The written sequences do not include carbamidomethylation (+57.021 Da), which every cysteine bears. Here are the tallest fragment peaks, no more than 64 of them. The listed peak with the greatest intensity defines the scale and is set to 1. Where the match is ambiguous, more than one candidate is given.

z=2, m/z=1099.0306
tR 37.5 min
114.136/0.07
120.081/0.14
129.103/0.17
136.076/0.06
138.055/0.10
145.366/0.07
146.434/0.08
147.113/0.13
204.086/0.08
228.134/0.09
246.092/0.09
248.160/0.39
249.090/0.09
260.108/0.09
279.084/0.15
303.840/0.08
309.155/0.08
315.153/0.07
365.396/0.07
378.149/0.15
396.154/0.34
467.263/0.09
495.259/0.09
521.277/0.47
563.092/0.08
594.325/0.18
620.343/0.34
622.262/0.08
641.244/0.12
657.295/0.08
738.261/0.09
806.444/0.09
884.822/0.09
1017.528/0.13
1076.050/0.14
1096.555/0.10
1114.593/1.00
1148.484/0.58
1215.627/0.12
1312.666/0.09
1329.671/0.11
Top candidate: FTM[Oxidation]MNNLNTPPNSVVCLTK
Estimated probability: 80%
Not ruled out: FTMM[Oxidation]NNLNTPPNSVVCLTK (15%)
Protein: Complement C1q-like protein 2 isoform X1 (LOC106601034, A0A1S3R8C1) | Protein positions: 158-176
Peak annotations, assuming the first:
m/z 147.11: y(1)
m/z 248.16: y(2)
m/z 521.28: y(4)
m/z 620.34: y(5)
m/z 806.44: y(7)
m/z 1017.53: y(9)
m/z 1114.59: y(10)
m/z 1215.63: y(11)
m/z 1329.67: y(12)
m/z 396.15: b(3)
m/z 641.24: b(5)
m/z 129.10: y(1)-H2O
m/z 1312.67: y(12)-NH3
m/z 378.15: b(3)-H2O
m/z 738.26: b(6)-NH3
m/z 228.13: internal NL
m/z 246.09: internal MN
m/z 249.09: internal TM[Oxidation]
m/z 260.11: internal VC
m/z 279.08: internal M[Oxidation]M
m/z 309.16: internal PPN
m/z 495.26: internal PPNSV
m/z 594.33: internal PPNSVV
m/z 120.08: immonium F

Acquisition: Sample species: Salmo salar. Sample details: material: blood serum. Protease for the digest: trypsin. Acquired on Q Exactive with HCD.